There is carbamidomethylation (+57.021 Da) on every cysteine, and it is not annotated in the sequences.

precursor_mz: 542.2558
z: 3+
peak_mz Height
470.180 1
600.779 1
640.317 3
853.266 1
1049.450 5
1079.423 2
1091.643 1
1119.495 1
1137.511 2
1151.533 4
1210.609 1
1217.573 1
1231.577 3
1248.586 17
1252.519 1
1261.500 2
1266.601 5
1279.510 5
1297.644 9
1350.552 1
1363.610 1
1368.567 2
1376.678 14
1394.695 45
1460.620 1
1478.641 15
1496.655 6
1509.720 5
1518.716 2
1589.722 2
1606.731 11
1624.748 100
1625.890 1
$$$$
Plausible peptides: unidentified
Precursor neutral mass: 1623.746 Da

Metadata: The sample was taken from Homo sapiens. The sample: strain: Caco-2; material: cells. Proteolysis: trypsin. Spectra were acquired on Q Exactive. Processing: isotope clusters collapsed and converted to charge 1; other peaks left as measured.